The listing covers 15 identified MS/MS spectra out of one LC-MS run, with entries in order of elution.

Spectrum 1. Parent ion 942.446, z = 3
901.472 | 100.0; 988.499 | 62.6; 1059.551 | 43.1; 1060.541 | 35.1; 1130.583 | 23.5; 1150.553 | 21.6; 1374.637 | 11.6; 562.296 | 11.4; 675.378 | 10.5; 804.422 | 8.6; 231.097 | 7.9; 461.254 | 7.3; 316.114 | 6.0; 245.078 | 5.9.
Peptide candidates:
- IGKHADEGGEGVTEADEAASPELTSAQR (90%)
Matched intensity: 90%
Order not fixed by the main ion series: I1-V12, T13-A15, D16-E17, S25-R28
Peak labels:
231.097	int. TE
245.078	int. DE
316.114	int. ADE
461.254	y4
562.296	y5
675.378	y6
804.422	y7
901.472	y8
988.499	y9
1059.551	y10
1130.583	y11
1150.553	b12
1374.637	y13

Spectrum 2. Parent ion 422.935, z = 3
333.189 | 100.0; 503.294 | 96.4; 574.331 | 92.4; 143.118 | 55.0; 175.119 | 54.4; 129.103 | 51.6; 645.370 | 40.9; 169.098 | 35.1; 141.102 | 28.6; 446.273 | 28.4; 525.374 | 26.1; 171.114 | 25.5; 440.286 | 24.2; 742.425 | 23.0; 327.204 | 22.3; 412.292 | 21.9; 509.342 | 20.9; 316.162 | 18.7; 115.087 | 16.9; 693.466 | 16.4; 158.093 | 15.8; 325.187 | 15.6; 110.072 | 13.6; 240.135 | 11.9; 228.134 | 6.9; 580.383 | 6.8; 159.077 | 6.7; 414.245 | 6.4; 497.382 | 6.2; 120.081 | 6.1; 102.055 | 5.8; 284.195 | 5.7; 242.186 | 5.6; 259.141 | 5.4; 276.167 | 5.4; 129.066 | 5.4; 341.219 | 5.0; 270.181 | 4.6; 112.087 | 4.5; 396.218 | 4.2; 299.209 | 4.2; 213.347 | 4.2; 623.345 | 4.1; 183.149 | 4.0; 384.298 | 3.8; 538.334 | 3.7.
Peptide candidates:
- IKAVIPAAGLGTR (98%)
Matched intensity: 78%
Order not fixed by the main ion series: I1-K2, A3-V4
Peak labels:
112.087	imm. R-NH3
129.066	int. AG
141.102	int. PA-CO
143.118	int. AV-CO
158.093	y1-NH3
159.077	int. GT
169.098	int. PA
171.114	int. AV
175.119	y1
228.134	int. GLG
240.135	int. PAA
242.186	b2
259.141	y2-NH3
276.167	y2
284.195	int. AVI
299.209	int. KAV
316.162	y3-NH3
333.189	y3
384.298	a4
412.292	b4
446.273	y4
497.382	a5
503.294	y5
525.374	b5
538.334	b12-NH3++
574.331	y6
645.370	y7
693.466	b7
742.425	y8

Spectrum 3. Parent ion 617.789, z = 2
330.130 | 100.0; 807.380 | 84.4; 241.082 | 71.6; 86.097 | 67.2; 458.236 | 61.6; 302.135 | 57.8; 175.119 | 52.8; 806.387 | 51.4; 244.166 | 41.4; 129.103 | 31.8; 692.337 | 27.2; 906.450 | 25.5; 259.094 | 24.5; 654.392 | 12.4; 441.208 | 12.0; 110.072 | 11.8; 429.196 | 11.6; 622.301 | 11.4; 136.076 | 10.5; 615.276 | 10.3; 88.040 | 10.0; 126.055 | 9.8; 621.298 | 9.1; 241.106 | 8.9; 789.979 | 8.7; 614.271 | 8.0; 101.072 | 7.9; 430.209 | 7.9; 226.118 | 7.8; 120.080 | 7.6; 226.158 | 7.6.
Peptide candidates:
- (ac)-TDAVNAYPGER (99%)
Matched intensity: 58%
Order not fixed by the main ion series: T1-D2, P8-E10
Peak labels:
88.040	imm. D
136.076	imm. Y
175.119	y1
241.082	b2-H2O
259.094	b2
302.135	a3
330.130	b3
429.196	b4
441.208	y4-NH3
458.236	y4
614.271	b6
621.298	y5
692.337	y6
806.387	y7

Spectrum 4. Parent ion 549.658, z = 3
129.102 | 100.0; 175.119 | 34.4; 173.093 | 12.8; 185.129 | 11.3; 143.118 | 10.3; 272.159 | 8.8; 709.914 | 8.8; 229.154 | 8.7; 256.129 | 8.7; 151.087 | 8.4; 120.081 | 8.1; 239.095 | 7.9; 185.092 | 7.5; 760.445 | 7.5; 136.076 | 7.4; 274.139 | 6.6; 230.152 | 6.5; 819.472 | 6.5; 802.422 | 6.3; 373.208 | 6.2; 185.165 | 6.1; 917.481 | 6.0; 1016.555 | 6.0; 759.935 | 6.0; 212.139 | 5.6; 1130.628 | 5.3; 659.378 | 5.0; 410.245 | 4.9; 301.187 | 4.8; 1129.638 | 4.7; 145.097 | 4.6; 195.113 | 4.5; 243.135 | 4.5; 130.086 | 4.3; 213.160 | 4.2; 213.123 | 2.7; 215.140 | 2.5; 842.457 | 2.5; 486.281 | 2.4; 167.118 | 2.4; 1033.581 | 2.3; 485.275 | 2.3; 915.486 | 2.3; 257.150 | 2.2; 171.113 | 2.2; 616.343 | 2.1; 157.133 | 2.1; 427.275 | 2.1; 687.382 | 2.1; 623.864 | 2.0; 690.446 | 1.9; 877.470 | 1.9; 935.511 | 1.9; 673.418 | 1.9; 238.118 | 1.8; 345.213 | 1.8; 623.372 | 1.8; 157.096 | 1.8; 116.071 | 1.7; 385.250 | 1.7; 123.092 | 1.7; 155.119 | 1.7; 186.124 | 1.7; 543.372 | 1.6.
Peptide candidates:
- KTTAVIVDEFVLRR (99%)
Matched intensity: 32%
Order not fixed by the main ion series: T3-A4, V5-I6, V7-D8, V11-R13
Peak labels:
120.081	imm. F
157.096	b3-H2O++
175.119	y1
212.139	b2-H2O
213.123	b2-NH3
230.152	b2
256.129	int. TTA-H2O
272.159	int. TAV
274.139	int. TTA
373.208	int. TTAV
410.245	y6++
427.275	y3-NH3
543.372	y4
623.372	y10++
673.418	y5-NH3
690.446	y5
759.935	y13++
819.472	y6
917.481	y7-NH3
1016.555	y8-NH3
1033.581	y8
1129.638	y9-NH3

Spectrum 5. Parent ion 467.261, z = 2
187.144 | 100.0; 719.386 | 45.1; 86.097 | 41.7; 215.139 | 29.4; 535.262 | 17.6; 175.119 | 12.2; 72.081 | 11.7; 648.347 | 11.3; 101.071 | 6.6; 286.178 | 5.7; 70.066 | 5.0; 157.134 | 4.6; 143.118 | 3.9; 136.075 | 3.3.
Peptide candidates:
- TLALSWSR (99%)
Matched intensity: 88%
Order not fixed by the main ion series: T1-L2, S5-S7
Peak labels:
86.097	imm. L/I
175.119	y1
187.144	a2
215.139	b2
286.178	b3
535.262	y4
648.347	y5
719.386	y6

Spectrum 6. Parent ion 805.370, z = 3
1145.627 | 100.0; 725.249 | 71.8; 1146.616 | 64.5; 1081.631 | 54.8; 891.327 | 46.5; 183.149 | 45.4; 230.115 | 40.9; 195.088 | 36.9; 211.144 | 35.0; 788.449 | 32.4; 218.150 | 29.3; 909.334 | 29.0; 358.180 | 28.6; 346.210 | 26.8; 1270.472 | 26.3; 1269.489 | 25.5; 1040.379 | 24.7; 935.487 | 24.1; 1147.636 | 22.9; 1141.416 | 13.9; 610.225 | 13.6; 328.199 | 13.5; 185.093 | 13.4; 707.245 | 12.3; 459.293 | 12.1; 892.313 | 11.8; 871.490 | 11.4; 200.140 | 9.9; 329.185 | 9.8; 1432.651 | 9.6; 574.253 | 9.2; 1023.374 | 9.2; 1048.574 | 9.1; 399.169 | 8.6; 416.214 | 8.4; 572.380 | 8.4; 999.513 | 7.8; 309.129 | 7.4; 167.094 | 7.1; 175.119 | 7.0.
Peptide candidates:
- GHNEGDDPSMTQPLM(ox)TDLIQAK (99%)
Matched intensity: 83%
Order not fixed by the main ion series: G1-H2, E4-D6, P8-S9, T16-D17, A21-K22
Peak labels:
167.094	a2
183.149	int. PL-CO
185.093	int. PS
195.088	b2
200.140	y2-H2O
211.144	int. PL
218.150	y2
230.115	int. TQ
309.129	b3
328.199	y3-H2O
329.185	y3-NH3
346.210	y3
358.180	int. PLM(ox)
459.293	y4
572.380	y5
574.253	int. PLM(ox)TD
610.225	b6
707.245	b7-H2O
725.249	b7
788.449	y7
871.490	y8-CH4SO
891.327	b9-H2O
892.313	b9-NH3
909.334	b9
935.487	y8
1040.379	b10
1048.574	y9
1081.631	y10-CH4SO
1141.416	b11
1145.627	y10
1269.489	b12

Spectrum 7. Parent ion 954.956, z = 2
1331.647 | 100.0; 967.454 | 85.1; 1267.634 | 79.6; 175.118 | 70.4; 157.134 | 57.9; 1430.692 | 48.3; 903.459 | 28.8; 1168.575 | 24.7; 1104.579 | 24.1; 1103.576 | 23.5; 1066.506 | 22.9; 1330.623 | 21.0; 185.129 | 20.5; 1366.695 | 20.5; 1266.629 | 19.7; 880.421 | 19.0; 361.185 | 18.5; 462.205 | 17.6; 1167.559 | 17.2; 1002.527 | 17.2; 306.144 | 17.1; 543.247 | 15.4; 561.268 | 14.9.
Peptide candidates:
- SSTGFVYTVSTM(ox)GITGER (90%)
Matched intensity: 41%
Order not fixed by the main ion series: S1-V6, T11-T15, G16-E17
Peak labels:
175.118	y1
306.144	int. TGF
361.185	y3
462.205	b5-H2O
561.268	b6-H2O
880.421	y8
967.454	y9
1066.506	y10
1167.559	y11
1266.629	y12-CH4SO
1330.623	y12

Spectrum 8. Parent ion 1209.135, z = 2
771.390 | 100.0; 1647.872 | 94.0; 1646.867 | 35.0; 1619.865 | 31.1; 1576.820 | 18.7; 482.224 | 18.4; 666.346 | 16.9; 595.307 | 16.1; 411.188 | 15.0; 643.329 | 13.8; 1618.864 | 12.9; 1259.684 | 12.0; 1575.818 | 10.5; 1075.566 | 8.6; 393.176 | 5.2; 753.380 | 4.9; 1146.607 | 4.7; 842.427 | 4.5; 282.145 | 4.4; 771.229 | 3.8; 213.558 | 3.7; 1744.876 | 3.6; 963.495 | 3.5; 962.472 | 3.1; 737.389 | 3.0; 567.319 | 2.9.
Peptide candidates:
- RKGWDYGVIALSTQAPPSEALAS (90%)
Matched intensity: 63%
Order not fixed by the main ion series: R1-D5, Y6-V8, S12-Q14, P16-S23
Peak labels:
282.145	int. PPS
411.188	int. PPSE
482.224	int. PPSEA
595.307	int. PPSEAL
643.329	b5
753.380	y8-H2O
771.390	y8
842.427	y9
962.472	b8
1075.566	b9
1146.607	b10
1259.684	b11
1575.818	b14
1576.820	b14 isotope
1618.864	a15
1646.867	b15

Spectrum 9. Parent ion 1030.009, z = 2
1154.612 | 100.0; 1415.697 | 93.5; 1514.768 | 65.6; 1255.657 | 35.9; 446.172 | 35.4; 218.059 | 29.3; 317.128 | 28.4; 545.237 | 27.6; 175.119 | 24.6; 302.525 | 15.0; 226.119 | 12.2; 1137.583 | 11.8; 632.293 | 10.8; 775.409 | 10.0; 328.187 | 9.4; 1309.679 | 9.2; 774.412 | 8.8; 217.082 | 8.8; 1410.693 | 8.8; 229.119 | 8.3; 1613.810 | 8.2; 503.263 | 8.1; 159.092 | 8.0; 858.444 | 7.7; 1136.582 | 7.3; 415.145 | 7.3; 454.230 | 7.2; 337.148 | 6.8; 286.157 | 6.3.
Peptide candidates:
- GC(cam)VEVVC(cam)TPQAIIEQAER (90%)
Matched intensity: 83%
Order not fixed by the main ion series: G1-C2, P9-I13, Q15-E17
Peak labels:
175.119	y1
218.059	b2
226.119	int. PQ
229.119	int. VE
317.128	b3
328.187	int. VEV
446.172	b4
503.263	y4
545.237	b5
632.293	y5
1137.583	y10-NH3
1154.612	y10
1255.657	y11
1410.693	b13-NH3
1415.697	y12
1514.768	y13
1613.810	y14

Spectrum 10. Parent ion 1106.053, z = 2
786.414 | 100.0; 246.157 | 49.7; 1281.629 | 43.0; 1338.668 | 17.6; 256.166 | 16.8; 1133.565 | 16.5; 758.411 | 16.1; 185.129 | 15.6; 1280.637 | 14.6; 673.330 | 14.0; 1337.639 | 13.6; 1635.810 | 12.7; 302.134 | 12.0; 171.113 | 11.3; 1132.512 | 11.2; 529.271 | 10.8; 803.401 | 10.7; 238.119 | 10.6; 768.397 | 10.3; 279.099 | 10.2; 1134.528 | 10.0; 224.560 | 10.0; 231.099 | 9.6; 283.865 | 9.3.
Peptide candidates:
- ERSQATLPSYFGPTVTEAVSA (90%)
Matched intensity: 37%
Order not fixed by the main ion series: E1-T6, P8-Y10, G12-A21
Peak labels:
302.134	int. TEA
673.330	b6
768.397	b7-H2O
786.414	b7
1133.565	b10
1280.637	b11

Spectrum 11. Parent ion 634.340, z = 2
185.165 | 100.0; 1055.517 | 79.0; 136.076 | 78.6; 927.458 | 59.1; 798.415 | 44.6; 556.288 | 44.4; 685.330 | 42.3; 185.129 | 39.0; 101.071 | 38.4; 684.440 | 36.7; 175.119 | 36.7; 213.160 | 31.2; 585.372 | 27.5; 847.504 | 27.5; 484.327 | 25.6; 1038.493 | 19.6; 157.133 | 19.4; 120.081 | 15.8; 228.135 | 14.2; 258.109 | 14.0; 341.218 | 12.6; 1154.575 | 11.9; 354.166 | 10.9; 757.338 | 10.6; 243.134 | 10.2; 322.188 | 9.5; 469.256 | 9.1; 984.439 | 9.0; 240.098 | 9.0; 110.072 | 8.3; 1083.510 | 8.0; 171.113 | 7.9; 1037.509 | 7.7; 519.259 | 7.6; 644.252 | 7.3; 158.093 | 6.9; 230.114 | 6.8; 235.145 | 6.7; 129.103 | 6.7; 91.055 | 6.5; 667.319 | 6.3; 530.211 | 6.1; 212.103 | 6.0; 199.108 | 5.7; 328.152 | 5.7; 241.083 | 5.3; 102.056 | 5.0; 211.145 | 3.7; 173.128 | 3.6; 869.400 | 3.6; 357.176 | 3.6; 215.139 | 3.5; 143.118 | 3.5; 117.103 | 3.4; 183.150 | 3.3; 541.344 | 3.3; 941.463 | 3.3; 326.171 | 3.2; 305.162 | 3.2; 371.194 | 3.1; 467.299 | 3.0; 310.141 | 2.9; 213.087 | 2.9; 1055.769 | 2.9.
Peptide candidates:
- IVQELESFFR (99%)
Matched intensity: 62%
Order not fixed by the main ion series: none
Peak labels:
101.071	imm. Q
102.056	imm. E
120.081	imm. F
158.093	y1-NH3
175.119	y1
185.165	a2
213.160	b2
215.139	int. EL-CO
228.135	int. VQ
230.114	int. QE-CO
240.098	int. QE-H2O
243.134	int. EL
258.109	int. QE
305.162	y2-NH3
322.188	y2
341.218	b3
357.176	int. VQE
371.194	int. QEL
469.256	y3
519.259	y8-H2O++
556.288	y4
667.319	y5-H2O
685.330	y5
798.415	y6
927.458	y7
1037.509	y8-H2O
1038.493	y8-NH3
1055.517	y8
1154.575	y9

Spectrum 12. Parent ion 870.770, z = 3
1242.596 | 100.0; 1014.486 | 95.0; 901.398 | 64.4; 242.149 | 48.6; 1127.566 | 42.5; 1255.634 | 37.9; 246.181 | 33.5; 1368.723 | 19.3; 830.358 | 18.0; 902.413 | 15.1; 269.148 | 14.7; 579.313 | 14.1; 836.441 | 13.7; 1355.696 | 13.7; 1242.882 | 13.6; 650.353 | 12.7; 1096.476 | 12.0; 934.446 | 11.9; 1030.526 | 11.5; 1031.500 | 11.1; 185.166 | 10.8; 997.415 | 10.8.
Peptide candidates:
- DSAGREVDAILQLPDGHWAGFEVK (90%)
Matched intensity: 84%
Order not fixed by the main ion series: D1-D8, P14-D15, G16-H17, G20-E22, V23-K24
Peak labels:
242.149	int. LQ
246.181	y2
579.313	y5
650.353	y6
830.358	b8
836.441	y7
901.398	b9
1014.486	b10
1030.526	y9
1127.566	b11
1242.596	y11
1255.634	b12
1355.696	y12
1368.723	b13

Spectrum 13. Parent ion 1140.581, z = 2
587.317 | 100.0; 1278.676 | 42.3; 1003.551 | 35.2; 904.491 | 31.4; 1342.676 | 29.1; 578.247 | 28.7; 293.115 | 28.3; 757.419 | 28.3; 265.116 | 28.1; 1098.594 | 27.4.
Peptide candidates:
- EYVDAIEENTIVFGIGPAGTGK (90%)
Matched intensity: 74%
Order not fixed by the main ion series: E1-Y2, V3-A5, I6-I11, G14-I15, G16-K22
Peak labels:
265.116	a2
293.115	b2
578.247	b5
587.317	y7
757.419	y9
904.491	y10
1003.551	y11

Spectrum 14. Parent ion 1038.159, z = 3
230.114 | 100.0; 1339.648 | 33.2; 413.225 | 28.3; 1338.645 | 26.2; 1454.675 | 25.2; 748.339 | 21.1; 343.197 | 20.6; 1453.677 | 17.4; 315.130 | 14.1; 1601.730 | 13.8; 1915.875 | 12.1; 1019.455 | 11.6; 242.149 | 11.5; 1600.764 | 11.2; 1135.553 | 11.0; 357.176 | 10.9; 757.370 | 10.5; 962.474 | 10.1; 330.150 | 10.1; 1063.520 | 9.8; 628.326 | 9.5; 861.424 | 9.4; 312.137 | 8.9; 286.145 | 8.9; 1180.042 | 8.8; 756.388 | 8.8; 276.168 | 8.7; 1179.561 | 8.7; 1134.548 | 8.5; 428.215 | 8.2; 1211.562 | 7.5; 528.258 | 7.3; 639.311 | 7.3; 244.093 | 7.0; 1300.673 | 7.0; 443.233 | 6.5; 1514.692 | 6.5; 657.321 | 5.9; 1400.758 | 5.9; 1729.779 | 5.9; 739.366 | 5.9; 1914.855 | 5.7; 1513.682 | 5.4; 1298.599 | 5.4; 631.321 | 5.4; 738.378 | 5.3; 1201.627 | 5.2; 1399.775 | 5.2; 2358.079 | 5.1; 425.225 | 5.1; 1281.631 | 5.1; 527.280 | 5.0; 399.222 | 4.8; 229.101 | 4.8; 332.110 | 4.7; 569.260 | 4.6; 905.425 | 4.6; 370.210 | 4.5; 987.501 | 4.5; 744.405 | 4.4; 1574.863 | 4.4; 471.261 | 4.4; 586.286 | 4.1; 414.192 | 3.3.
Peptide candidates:
- TQLQDAVPMTLGQEFNGFATTLGYDHTR with an M+1 precursor (90%)
Matched intensity: 63%
Order not fixed by the main ion series: T1-Q2, P8-N16, G23-Y24, T27-R28
Peak labels:
229.101	int. PM
230.114	b2
242.149	int. QL
244.093	int. QD
276.168	y2
312.137	int. PMT-H2O
315.130	int. QDA
330.150	int. PMT
343.197	b3
357.176	int. LQD
370.210	int. QLQ
413.225	y3
428.215	int. LQDA
443.233	int. PMTL
471.261	b4
528.258	y4
569.260	b5-NH3
586.286	b5
639.311	b6-H2O
657.321	b6
738.378	b7-H2O
739.366	b7-NH3
748.339	y6
756.388	b7
861.424	y7
962.474	y8
1063.520	y9
1134.548	y10
1135.553	y10 isotope
1281.631	y11
1338.645	y12
1339.648	y12 isotope

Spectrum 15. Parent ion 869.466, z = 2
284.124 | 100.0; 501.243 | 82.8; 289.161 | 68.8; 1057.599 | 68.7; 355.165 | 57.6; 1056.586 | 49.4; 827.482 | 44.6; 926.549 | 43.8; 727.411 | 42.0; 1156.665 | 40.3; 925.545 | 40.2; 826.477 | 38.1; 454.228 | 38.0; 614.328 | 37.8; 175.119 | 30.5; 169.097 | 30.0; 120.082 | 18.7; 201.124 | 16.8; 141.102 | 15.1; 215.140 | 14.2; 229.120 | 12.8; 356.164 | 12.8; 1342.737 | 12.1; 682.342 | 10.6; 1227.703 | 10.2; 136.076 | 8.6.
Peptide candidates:
- DLPADAVMVVLLPDGGR (99%)
Matched intensity: 70%
Order not fixed by the main ion series: D1-L2, P3-V7, P13-D14
Peak labels:
141.102	int. PA-CO
169.097	int. PA
175.119	y1
201.124	a2
229.120	b2
284.124	int. PAD
289.161	y3
454.228	int. PADAV
501.243	y5
614.328	y6
682.342	b7
727.411	y7
826.477	y8
925.545	y9
926.549	y9 isotope
1056.586	y10

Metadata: The material is from Microbacterium sp. Conditions of this sample: strain: HG3. Protease for the digest: trypsin. Instrument for these spectra: Q Exactive HF.